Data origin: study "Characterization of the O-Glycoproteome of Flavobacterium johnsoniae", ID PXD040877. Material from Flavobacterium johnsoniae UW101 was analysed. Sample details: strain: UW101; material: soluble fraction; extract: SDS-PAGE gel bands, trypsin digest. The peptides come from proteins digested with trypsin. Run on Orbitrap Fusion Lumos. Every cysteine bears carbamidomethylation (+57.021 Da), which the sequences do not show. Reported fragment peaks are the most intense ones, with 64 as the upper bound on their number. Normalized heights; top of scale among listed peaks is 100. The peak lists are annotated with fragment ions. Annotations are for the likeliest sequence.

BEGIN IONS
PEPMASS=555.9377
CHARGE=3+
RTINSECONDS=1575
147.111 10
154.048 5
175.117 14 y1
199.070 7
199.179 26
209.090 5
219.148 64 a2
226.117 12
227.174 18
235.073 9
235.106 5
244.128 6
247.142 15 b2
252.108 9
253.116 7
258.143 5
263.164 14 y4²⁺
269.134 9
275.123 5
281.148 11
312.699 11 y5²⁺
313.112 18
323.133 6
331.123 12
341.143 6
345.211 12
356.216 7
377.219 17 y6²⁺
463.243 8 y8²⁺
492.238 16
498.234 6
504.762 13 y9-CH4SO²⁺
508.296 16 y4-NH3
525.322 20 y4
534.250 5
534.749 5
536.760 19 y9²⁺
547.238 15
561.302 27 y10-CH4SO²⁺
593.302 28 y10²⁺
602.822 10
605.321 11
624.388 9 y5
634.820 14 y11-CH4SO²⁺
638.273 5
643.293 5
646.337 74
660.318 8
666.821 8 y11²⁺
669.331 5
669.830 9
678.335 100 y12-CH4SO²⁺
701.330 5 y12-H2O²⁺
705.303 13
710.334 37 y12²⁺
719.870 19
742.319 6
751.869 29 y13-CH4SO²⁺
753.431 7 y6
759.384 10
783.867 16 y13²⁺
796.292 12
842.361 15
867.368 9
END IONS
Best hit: VFSM(ox)LM(ox)GDEVPPRR
Estimated confidence: secure
Elemental formula: C71H116N20O22S2
Bond coverage: 10 of 13
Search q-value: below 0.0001
Protein's organism: Flavobacterium johnsoniae
Stretches of unproven order: G7-D8, P11-R13